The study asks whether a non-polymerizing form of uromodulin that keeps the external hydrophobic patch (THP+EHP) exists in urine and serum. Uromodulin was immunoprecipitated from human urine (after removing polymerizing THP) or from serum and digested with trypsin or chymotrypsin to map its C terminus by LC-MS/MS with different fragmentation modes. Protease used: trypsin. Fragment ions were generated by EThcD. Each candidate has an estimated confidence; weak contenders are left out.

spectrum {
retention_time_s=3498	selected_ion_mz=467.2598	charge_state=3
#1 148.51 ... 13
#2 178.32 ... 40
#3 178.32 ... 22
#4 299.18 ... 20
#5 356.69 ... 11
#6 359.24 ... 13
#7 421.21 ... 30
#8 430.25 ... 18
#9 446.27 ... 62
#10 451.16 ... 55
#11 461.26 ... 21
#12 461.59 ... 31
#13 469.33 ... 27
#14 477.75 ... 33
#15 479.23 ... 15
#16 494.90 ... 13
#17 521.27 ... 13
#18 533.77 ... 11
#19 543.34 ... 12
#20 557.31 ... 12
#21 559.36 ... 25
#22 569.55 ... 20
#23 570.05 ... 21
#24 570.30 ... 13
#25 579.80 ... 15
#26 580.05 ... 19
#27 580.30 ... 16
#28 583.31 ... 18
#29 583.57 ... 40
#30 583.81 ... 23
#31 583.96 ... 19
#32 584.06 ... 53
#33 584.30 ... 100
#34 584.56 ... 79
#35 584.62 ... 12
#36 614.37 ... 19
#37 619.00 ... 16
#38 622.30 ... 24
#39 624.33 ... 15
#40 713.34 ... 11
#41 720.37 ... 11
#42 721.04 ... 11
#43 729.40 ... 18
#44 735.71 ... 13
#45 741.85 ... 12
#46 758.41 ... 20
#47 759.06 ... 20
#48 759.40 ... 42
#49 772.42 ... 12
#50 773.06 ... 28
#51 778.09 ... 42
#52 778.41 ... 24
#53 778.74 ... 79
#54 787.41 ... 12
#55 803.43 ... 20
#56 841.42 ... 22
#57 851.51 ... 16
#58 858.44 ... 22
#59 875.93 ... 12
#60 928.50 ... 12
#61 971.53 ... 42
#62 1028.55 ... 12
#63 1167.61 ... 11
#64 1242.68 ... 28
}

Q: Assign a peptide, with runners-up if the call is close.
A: RAQLQDELSALR
Reliability: 99%
Close rivals: n/a

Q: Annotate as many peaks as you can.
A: 446.27 y4 | 971.53 c8 | 477.75 b8^2 | 461.59 prec-18^3 M+1 | 421.21 b7^2 | 1242.68 c11 | 559.36 y5 | 858.44 c7 | 841.42 b7 | 461.26 prec-18^3 | 803.43 y7 | 299.18 b5^2 | 614.37 c5 | 729.40 c6 | 430.25 z4 | 359.24 y3 | 521.27 b9^2 | 543.34 z5 | 1028.55 z9 | 787.41 z7 | 356.69 b6^2

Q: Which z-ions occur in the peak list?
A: z4, z5, z7 and z9.

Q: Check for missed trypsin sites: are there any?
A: 1, located after R1.

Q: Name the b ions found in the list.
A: b5, b6, b7, b8 and b9.